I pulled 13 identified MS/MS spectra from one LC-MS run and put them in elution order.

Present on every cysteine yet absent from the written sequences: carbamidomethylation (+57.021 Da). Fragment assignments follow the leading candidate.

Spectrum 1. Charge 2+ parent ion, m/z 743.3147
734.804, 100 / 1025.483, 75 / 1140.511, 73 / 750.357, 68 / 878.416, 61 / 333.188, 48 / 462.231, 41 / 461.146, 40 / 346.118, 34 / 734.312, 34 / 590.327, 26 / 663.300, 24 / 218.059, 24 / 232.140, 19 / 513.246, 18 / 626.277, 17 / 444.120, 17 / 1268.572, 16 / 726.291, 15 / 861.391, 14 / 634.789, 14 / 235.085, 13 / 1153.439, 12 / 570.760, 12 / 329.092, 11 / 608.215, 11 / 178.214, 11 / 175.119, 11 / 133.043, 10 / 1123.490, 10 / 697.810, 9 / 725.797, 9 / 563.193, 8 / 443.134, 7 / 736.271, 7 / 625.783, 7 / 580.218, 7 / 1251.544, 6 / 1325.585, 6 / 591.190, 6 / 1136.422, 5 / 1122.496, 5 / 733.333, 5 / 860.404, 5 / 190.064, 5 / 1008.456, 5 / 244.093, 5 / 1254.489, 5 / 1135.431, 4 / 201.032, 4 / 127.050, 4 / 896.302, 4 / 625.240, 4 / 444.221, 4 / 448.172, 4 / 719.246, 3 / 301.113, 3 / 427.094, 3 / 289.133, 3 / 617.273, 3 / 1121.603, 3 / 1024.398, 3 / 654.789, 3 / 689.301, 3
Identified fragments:
y1: 175.119
y2: 232.140
y3: 333.188
y4: 462.231
y5: 590.327
y6: 750.357
y7: 878.416
y8: 1025.483
y8++: 513.246
y9: 1140.511
y9++: 570.760
y10: 1268.572
y10++: 634.789
y11: 1325.585
y11++: 663.300
b2: 218.059
b3: 346.118
b4: 461.146
b5: 608.215
b6: 736.271
b7: 896.302
b8: 1024.398
b9: 1153.439
b10: 1254.489
y4-H2O: 444.221
y6-NH3: 733.333
y7-H2O: 860.404
y7-NH3: 861.391
y8-NH3: 1008.456
y9-H2O: 1122.496
y9-NH3: 1123.490
y10-NH3: 1251.544
y10-H2O++: 625.783
y10-NH3++: 626.277
y11-NH3++: 654.789
b3-NH3: 329.092
b4-H2O: 443.134
b4-NH3: 444.120
b5-NH3: 591.190
b6-NH3: 719.246
b9-H2O: 1135.431
b9-NH3: 1136.422
a1: 133.043
a2: 190.064
a5: 580.218
p-H2O++: 734.312
p-NH3++: 734.804
internal-QD: 244.093
internal-CK: 289.133
internal-GQD: 301.113
Assignment: CGQDFQCKETGR 0.99
Modified residues: only the fixed ones | Calculated monoisotopic mass: 1484.6136 Da | Share of listed intensity explained: 91%

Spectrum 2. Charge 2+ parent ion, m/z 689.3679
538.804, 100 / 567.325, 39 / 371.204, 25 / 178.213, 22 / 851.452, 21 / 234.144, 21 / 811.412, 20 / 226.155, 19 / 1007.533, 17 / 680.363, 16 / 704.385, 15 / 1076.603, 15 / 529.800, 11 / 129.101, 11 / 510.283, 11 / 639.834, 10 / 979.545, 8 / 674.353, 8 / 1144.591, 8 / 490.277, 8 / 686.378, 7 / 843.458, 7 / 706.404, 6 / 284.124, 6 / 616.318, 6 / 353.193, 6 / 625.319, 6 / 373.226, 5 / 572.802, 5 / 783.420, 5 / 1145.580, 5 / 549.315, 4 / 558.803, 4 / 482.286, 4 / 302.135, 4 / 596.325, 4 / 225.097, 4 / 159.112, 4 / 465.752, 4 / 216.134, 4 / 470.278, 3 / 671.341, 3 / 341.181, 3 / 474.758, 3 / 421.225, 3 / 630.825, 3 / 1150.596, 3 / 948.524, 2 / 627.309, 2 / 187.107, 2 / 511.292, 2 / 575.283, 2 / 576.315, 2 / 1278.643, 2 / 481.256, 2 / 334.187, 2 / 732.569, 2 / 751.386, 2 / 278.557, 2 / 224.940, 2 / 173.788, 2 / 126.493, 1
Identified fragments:
y2: 234.144
y3: 371.204
y4: 470.278
y5: 567.325
y6: 704.385
y7: 851.452
y8: 979.545
y8++: 490.277
y9: 1076.603
y9++: 538.804
y10++: 596.325
y11++: 639.834
b2: 187.107
b3: 302.135
b6: 674.353
b7: 811.412
b9: 1007.533
b10: 1144.591
b10++: 572.802
b11++: 616.318
y1-H2O: 129.101
y2-H2O: 216.134
y3-H2O: 353.193
y5-H2O: 549.315
y6-H2O: 686.378
y9-H2O++: 529.800
y11-H2O++: 630.825
b3-H2O: 284.124
a2: 159.112
a7: 783.420
p-H2O++: 680.363
internal-HS: 225.097
internal-PK: 226.155
internal-HPV: 334.187
internal-DPK: 341.181
internal-PKF: 373.226
internal-FHPV: 481.256
internal-PKFH: 510.283
internal-PKFHPV: 706.404
Assignment: VSDPKFHPVHSK 0.99
Modified residues: none | Calculated monoisotopic mass: 1376.7201 Da | Share of listed intensity explained: 84%

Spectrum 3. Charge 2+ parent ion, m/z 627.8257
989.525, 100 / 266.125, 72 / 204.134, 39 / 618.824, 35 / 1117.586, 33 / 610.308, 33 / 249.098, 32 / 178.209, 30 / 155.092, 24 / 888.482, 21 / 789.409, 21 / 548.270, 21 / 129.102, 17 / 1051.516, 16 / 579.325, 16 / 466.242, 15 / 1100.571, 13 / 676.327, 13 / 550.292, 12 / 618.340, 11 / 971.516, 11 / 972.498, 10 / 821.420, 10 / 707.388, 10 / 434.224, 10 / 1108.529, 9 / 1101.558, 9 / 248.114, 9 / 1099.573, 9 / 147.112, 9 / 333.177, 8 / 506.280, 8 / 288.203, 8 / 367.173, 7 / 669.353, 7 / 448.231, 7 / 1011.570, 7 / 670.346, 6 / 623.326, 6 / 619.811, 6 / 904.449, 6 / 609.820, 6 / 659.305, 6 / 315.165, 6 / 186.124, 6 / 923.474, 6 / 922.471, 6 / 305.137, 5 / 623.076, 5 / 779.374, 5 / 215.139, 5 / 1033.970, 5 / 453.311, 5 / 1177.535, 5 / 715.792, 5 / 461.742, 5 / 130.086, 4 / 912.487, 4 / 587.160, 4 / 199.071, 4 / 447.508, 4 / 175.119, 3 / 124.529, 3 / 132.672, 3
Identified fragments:
y1: 147.112
y2: 204.134
y3: 333.177
y4: 434.224
y5: 548.270
y6: 676.327
y7: 789.409
y8: 888.482
y9: 989.525
y10: 1117.586
b2: 266.125
b3: 367.173
b4: 466.242
b5: 579.325
b6: 707.388
b7: 821.420
b8: 922.471
b8++: 461.742
b9: 1051.516
b10: 1108.529
y1-H2O: 129.102
y1-NH3: 130.086
y2-H2O: 186.124
y3-H2O: 315.165
y6-NH3: 659.305
y9-H2O: 971.516
y9-NH3: 972.498
y10-H2O: 1099.573
y10-H2O++: 550.292
b2-H2O: 248.114
b2-NH3: 249.098
b4-H2O: 448.231
p-H2O++: 618.824
b8 iso1: 923.474
Assignment: HQTVLQNTEGK 0.99
Modified residues: none | Calculated monoisotopic mass: 1253.6364 Da | Share of listed intensity explained: 71%

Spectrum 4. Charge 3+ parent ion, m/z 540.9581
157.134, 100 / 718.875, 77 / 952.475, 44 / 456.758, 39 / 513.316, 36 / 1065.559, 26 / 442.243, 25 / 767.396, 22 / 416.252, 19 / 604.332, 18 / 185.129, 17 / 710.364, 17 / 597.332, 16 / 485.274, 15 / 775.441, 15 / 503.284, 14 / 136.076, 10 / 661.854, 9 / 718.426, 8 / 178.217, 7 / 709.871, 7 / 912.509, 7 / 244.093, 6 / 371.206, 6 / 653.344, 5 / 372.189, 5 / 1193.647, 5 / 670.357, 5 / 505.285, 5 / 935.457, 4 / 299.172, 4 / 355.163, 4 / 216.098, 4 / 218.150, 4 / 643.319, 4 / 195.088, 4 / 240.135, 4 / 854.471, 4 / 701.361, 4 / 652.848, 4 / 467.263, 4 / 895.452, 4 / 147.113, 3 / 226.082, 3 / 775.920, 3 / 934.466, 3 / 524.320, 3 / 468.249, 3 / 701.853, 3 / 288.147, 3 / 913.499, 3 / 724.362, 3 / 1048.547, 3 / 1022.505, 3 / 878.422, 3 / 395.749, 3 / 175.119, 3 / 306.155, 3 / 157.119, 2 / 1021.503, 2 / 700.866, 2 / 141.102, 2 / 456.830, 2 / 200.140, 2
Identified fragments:
y1: 147.113
y2: 218.150
y4: 416.252
y5: 503.284
y6: 604.332
y7: 767.396
y8: 895.452
y9: 952.475
y10: 1065.559
y11: 1193.647
y11++: 597.332
y12++: 661.854
y13++: 718.875
b2: 185.129
b3: 299.172
b8: 854.471
y2-H2O: 200.140
y5-H2O: 485.274
y8-NH3: 878.422
y9-H2O: 934.466
y9-NH3: 935.457
y12-H2O++: 652.848
y12-NH3++: 653.344
y13-H2O++: 709.871
y13-NH3++: 710.364
a2: 157.134
internal-NE-CO: 216.098
internal-NE-H2O: 226.082
internal-NE: 244.093
internal-NEK: 372.189
imm Y: 136.076
Assignment: AINEKLGQYTSPTAK 0.99
Modified residues: none | Calculated monoisotopic mass: 1619.8519 Da | Share of listed intensity explained: 68%

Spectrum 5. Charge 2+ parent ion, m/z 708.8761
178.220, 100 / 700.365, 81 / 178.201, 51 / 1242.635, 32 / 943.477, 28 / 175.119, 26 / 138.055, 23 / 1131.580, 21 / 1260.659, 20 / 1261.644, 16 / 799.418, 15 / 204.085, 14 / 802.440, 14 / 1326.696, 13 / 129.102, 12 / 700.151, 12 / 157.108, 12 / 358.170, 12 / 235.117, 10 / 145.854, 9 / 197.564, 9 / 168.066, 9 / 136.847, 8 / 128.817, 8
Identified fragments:
y1: 175.119
y7: 802.440
y10: 1131.580
y11: 1260.659
b8: 943.477
b11: 1242.635
y1-H2O: 157.108
y3-NH3: 358.170
p-NH3++: 700.365
Assignment: RELSESLQVAER 0.90
Modified residues: none | Calculated monoisotopic mass: 1415.7369 Da | Share of listed intensity explained: 44%

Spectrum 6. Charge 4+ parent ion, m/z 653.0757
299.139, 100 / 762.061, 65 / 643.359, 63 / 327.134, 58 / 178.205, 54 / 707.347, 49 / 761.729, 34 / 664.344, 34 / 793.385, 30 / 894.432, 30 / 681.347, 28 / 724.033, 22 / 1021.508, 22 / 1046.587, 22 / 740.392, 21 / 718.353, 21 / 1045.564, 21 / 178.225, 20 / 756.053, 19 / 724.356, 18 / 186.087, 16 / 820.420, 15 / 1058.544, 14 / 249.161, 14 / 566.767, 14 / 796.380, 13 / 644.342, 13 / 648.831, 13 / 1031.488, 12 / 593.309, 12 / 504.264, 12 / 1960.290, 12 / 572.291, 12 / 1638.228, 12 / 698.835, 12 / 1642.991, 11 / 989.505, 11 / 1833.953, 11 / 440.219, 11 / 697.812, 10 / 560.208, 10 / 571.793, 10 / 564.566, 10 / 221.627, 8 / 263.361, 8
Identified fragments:
y5: 593.309
y6: 664.344
y7: 793.385
y8: 894.432
y9: 1031.488
y13++: 707.347
y19++: 1021.508
y19+++: 681.347
y20+++: 724.033
y21+++: 761.729
b2: 327.134
b3: 440.219
y13-NH3++: 698.835
a2: 299.139
p-NH3++++: 648.831
internal-QG: 186.087
y21+++ iso1: 762.061
Assignment: YYLQGAKM[+15.9949]PKPGLDHTEASFSPR 0.90
Modified residues: oxidation on M8 | Calculated monoisotopic mass: 2608.2744 Da | Share of listed intensity explained: 53%

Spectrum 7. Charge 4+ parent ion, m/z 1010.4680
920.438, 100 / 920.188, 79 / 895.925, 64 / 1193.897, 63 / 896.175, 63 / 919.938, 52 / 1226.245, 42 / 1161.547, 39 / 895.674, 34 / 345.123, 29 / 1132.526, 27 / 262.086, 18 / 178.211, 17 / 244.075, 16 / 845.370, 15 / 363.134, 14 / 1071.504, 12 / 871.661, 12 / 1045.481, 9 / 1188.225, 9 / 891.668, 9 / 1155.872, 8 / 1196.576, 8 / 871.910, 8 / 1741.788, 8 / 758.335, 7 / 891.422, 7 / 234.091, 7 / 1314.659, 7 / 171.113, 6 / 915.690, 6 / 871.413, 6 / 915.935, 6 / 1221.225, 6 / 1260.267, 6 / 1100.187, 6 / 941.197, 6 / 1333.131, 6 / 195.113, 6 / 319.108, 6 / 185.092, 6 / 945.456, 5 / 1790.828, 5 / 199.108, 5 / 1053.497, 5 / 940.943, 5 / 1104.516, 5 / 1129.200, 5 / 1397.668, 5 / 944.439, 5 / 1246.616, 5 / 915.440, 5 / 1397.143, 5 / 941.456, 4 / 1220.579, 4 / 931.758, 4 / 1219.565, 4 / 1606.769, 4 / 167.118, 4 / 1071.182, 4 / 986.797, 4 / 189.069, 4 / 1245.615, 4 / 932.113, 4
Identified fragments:
y6: 758.335
y7: 845.370
y8: 944.439
y9: 1045.481
y12: 1314.659
y19++: 1053.497
y21++: 1132.526
y22++: 1196.576
y24++: 1333.131
y29+++: 1071.182
y30+++: 1100.187
y31+++: 1129.200
y32+++: 1161.547
y33+++: 1193.897
y34+++: 1226.245
y34++++: 919.938
b2: 262.086
b3: 363.134
b2-H2O: 244.075
b3-H2O: 345.123
a2: 234.091
y34++++ iso1: 920.188
y34++++ iso2: 920.438
Assignment: CTTPPPSSGPTYQCLKGTGENYRGDVAVTVSGHTCQR 0.90
Modified residues: only the fixed ones | Calculated monoisotopic mass: 4037.8418 Da | Share of listed intensity explained: 59%

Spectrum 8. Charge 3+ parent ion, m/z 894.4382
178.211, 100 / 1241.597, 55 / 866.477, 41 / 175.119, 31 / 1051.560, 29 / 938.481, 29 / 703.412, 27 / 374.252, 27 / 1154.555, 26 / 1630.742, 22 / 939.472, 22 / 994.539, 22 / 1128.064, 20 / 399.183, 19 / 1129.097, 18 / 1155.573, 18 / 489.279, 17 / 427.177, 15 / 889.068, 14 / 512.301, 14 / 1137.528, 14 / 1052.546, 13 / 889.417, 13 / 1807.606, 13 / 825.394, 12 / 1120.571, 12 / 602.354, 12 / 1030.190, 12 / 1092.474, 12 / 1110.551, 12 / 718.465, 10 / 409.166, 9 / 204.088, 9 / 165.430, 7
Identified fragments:
y1: 175.119
y3: 374.252
y4: 489.279
y5: 602.354
y6: 703.412
y7: 866.477
y8: 994.539
y9: 1154.555
y10: 1241.597
y14: 1630.742
y20++: 1128.064
b4: 427.177
b8: 825.394
b9: 938.481
b10: 1051.560
y9-NH3: 1137.528
b4-H2O: 409.166
b11-H2O: 1120.571
a4: 399.183
Assignment: GMTHPLSTLISSSQSCQYTLDAKR 0.99
Modified residues: only the fixed ones | Calculated monoisotopic mass: 2680.2949 Da | Share of listed intensity explained: 61%

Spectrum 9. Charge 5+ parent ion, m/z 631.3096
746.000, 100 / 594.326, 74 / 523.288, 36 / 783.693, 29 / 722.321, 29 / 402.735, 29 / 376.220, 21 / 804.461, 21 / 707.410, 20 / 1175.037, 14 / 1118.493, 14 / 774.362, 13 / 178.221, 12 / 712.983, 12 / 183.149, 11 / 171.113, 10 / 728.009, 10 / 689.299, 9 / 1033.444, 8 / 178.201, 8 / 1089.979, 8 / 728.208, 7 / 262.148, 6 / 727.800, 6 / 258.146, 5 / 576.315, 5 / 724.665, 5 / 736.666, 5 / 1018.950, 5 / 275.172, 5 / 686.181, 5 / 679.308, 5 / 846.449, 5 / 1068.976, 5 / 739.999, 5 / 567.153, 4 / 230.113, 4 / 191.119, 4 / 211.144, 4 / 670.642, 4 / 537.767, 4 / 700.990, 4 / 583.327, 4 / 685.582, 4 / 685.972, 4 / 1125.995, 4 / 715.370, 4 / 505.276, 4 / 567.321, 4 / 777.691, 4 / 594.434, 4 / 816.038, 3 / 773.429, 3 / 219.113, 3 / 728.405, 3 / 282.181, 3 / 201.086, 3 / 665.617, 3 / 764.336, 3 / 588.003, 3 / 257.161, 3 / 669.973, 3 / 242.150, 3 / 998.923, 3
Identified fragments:
y2: 275.172
y3: 376.220
y4: 523.288
y4++: 262.148
y5: 594.326
y6: 707.410
y7: 804.461
y7++: 402.735
b2: 171.113
b3: 242.150
b18+++: 679.308
b19+++: 722.321
b20++: 1118.493
b20+++: 746.000
b21++: 1175.037
b21+++: 783.693
b22+++: 816.038
y2-H2O: 257.161
y2-NH3: 258.146
y4-H2O: 505.276
y5-H2O: 576.315
internal-LP-CO: 183.149
internal-AF-CO: 191.119
internal-AE: 201.086
internal-LP: 211.144
internal-AF: 219.113
internal-TQ: 230.113
internal-ALP: 282.181
Assignment: VAAEDWKKGDTFSCM[+15.9949]VGHEALPLAFTQK 0.90
Modified residues: oxidation on M15 | Calculated monoisotopic mass: 3151.5107 Da | Share of listed intensity explained: 71%

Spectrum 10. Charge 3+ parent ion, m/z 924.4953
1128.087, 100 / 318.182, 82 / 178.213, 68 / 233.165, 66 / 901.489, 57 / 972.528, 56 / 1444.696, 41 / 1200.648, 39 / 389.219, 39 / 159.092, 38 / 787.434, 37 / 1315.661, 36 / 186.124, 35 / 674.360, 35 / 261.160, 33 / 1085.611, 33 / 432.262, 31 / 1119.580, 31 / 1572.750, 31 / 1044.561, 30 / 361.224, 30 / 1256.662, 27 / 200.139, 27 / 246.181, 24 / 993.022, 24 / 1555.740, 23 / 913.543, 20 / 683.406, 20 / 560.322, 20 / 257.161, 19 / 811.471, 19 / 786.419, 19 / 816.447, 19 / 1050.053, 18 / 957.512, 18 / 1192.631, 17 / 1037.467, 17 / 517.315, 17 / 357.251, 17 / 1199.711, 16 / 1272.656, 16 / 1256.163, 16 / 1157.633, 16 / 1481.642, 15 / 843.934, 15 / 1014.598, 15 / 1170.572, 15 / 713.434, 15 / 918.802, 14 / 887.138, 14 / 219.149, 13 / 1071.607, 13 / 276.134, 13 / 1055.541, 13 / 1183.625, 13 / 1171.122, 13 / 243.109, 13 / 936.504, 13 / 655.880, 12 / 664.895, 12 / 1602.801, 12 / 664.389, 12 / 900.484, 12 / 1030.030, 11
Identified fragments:
y2: 246.181
y3: 432.262
y4: 560.322
y5: 674.360
y6: 787.434
y7: 901.489
y8: 972.528
y9: 1085.611
y10: 1200.648
y11: 1315.661
y12: 1444.696
y13: 1572.750
y18++: 1030.030
y20++: 1128.087
y23++: 1256.163
b2: 261.160
b3: 318.182
b4: 389.219
b5: 517.315
b7: 713.434
b9: 913.543
b10: 1014.598
b11: 1071.607
b12: 1199.711
b13++: 664.389
b15++: 786.419
b16++: 843.934
b17++: 900.484
b19++: 993.022
y10-NH3: 1183.625
y13-NH3: 1555.740
y20-NH3++: 1119.580
b13-NH3++: 655.880
a2: 233.165
a4: 361.224
internal-GK: 186.124
internal-AK: 200.139
internal-NQ: 243.109
internal-KQ: 257.161
internal-FGA: 276.134
imm W: 159.092
b13++ iso1: 664.895
y23++ iso1: 1256.662
Assignment: LFGAKPVSLTGKQEDDLANINQWVK 0.99
Modified residues: none | Calculated monoisotopic mass: 2770.4654 Da | Share of listed intensity explained: 76%

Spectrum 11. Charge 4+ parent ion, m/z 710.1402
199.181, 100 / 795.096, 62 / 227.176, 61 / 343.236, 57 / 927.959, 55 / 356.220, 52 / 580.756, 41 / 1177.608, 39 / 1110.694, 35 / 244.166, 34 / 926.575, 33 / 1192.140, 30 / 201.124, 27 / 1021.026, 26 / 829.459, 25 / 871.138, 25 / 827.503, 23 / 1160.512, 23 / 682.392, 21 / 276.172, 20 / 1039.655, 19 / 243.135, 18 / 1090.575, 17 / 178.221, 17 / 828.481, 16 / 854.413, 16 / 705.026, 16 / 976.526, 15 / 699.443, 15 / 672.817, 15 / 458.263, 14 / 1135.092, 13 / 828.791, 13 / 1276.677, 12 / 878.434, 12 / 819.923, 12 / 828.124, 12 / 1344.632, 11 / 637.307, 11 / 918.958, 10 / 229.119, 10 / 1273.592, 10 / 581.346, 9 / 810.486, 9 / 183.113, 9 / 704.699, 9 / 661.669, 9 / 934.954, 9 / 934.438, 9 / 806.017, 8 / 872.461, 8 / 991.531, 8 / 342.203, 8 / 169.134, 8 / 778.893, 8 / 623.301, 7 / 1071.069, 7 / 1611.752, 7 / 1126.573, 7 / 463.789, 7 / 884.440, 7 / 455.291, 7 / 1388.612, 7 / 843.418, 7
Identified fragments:
y3: 343.236
y4: 458.263
y6: 699.443
y7: 827.503
y8: 926.575
y8++: 463.789
y9: 1039.655
y10: 1110.694
y21++: 1192.140
y21+++: 795.096
y22+++: 828.124
y23+++: 871.138
b2: 227.176
b3: 356.220
b4: 455.291
y20-NH3++: 1135.092
a2: 199.181
internal-EV-CO: 201.124
internal-EV: 229.119
internal-LE: 243.135
internal-LEV: 342.203
Assignment: LLEVPEARTNFDNDIALVQLKDPVK 0.90
Modified residues: none | Calculated monoisotopic mass: 2836.5335 Da | Share of listed intensity explained: 50%
Probable co-eluting peptide: FKSEFSQVSNFFTHSLPK, charge 3, m/z 710.69; its peaks: y2 244.166, b2 276.172, y5 581.346, y6 682.392, y7 829.459, b7 854.413, y8 976.526, y9 1090.575, y10 1177.608, y11 1276.677

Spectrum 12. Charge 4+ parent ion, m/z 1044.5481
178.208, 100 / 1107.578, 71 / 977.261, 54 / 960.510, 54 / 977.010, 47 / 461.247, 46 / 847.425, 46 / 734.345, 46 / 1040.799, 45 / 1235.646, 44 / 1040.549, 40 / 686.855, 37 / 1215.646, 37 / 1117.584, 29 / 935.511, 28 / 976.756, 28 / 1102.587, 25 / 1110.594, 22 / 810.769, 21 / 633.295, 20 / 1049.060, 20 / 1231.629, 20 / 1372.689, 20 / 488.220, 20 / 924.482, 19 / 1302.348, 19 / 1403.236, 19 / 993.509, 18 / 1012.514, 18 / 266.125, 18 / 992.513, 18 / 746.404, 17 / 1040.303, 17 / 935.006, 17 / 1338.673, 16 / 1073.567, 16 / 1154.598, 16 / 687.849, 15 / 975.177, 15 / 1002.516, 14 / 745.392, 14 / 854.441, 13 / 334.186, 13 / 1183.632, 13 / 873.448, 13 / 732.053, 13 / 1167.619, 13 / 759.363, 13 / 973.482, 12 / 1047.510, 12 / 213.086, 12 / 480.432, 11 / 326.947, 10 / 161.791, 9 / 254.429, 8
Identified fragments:
y4: 461.247
y6: 633.295
y7: 734.345
y8: 847.425
y9: 960.510
y10: 1107.578
y11: 1235.646
y12: 1372.689
y12++: 686.855
y17++: 935.006
y18++: 992.513
y19++: 1049.060
y20++: 1117.584
y20+++: 745.392
y22++: 1215.646
y22+++: 810.769
y35++++: 976.756
b7: 759.363
b16++: 873.448
y19-NH3++: 1040.549
b8-H2O: 854.441
p-NH3++++: 1040.303
internal-PD: 213.086
internal-HQ: 266.125
internal-PVH: 334.186
y17++ iso1: 935.511
y35++++ iso1: 977.010
y35++++ iso2: 977.261
Assignment: LGTPDFQLFKNGVAQEPVHLDSPAIKHQFLLTGDTQGR 0.90
Modified residues: none | Calculated monoisotopic mass: 4174.1600 Da | Share of listed intensity explained: 61%

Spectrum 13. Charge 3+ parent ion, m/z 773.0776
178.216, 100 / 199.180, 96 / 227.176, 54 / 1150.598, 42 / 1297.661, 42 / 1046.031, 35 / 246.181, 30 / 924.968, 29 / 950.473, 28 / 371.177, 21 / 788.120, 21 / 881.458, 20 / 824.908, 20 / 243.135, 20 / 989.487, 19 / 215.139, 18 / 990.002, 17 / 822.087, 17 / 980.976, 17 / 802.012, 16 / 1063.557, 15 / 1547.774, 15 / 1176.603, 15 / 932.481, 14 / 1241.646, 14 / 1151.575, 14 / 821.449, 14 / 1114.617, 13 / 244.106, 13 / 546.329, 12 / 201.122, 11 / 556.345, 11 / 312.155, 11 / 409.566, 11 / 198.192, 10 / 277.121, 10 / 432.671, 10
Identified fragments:
y2: 246.181
y5: 546.329
y8: 821.449
y9: 950.473
y10: 1063.557
y11: 1150.598
y12: 1297.661
y14: 1547.774
y15++: 824.908
y16++: 881.458
y17++: 924.968
y18++: 989.487
y19++: 1046.031
b2: 227.176
y9-H2O: 932.481
y18-NH3++: 980.976
a2: 199.180
internal-SL: 201.122
internal-LT: 215.139
internal-LE: 243.135
Assignment: LILESLTSYFSIESSTKGDVK 0.99
Modified residues: none | Calculated monoisotopic mass: 2316.2101 Da | Share of listed intensity explained: 63%

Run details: Sample source (organism): Macaca mulatta. The sample: material: depleted plasma; health: cortical injury of primary motor cortex; time: 14 days after injury (before second infusion). Digestion protease: trypsin. Fragmentation was carried out by HCD, with Orbitrap Fusion Lumos as the instrument.